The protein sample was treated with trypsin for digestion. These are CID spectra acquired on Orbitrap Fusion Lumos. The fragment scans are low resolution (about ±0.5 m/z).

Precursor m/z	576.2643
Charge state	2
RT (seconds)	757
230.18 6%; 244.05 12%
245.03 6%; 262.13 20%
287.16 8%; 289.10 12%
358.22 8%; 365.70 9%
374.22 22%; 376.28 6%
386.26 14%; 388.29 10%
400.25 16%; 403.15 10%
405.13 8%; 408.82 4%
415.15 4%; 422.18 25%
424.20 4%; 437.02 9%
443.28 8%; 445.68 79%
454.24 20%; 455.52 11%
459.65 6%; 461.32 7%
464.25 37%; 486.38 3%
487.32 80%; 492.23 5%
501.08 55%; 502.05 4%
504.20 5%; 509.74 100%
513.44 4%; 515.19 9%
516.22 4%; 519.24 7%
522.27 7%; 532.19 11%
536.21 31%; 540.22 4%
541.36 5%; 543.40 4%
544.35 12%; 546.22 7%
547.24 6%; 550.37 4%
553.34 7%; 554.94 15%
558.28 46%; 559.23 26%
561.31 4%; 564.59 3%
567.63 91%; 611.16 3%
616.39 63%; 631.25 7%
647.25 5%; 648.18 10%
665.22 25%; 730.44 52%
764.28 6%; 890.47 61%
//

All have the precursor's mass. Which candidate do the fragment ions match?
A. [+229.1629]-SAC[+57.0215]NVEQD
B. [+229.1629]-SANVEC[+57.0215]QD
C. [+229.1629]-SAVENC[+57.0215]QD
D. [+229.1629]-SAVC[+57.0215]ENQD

Answer: C ([+229.1629]-SAVENC[+57.0215]QD). A count of matched b and y ions gives 4 for A, 7 for B, 10 for C and 8 for D.

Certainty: 99%
Peak assignments:
ion	m/z
y2-H2O	244.05
y2	262.13
a1	289.10
b2	388.29
y3-NH3	405.13
y3	422.18
b3	487.32
y4-NH3	519.24
y4	536.21
p-H2O++	567.63
b4	616.39
y5-H2O	647.25
y5-NH3	648.18
y5	665.22
b5	730.44
y6	764.28
b6	890.47